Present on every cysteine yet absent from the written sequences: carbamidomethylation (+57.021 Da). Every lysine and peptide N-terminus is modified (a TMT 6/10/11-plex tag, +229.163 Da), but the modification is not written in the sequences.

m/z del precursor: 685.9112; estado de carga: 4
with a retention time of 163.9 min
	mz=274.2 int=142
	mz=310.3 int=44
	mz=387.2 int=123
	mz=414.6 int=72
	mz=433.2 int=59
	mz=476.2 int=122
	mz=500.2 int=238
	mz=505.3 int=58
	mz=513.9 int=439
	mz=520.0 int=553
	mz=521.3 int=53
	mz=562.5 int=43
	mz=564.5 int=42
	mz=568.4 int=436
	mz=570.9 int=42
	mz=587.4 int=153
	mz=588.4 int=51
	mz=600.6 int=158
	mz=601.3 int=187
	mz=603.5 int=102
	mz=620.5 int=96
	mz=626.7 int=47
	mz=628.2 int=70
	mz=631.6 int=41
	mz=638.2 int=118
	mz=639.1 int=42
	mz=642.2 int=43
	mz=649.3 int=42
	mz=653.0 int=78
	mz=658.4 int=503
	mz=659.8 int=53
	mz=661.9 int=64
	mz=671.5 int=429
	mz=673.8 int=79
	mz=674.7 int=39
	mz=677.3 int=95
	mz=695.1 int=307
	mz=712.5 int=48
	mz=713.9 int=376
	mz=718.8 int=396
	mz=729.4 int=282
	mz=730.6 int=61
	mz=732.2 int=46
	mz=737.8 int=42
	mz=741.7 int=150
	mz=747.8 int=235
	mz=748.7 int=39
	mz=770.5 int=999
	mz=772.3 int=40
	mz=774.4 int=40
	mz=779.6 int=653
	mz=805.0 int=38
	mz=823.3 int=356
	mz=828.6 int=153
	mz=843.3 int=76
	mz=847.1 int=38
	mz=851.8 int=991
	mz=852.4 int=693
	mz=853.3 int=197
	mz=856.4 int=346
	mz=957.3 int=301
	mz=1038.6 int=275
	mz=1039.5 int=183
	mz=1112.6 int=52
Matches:
  GKPPASMLGELYPLVAASLLVR	0.99
Cleavages seen: 11 of 21 | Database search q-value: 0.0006 | From protein: Uncharacterized protein (PAPYR_7483, A0ABQ8UD57) | Location: 1415-1436 | Taxon: Paratrimastix pyriformis | Measured neutral mass: 2739.616 Da
Assigned peaks: 274.2 y2 | 387.2 y3 | 500.2 y4 | 587.4 y5 | 658.4 y6 | 729.4 y7 | 828.6 y8 | 1038.6 y10 | 520.0 y10++ | 601.3 y11++ | 564.5 b7++ | 713.9 b10++ | 770.5 b11++ | 851.8 b12++ | 957.3 b14++ | 712.5 y7-NH3 | 588.4 y5 isotope | 1039.5 y10 isotope

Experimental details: Sample source (organism): Paratrimastix pyriformis. Conditions of this sample: material: cells; tmt channels: differential centrifugation subcellular fractions (LOPIT). Enzyme: trypsin. Run on Orbitrap Fusion, fragmented with CID. Fragments were measured at unit resolution, so match them within 0.5 m/z.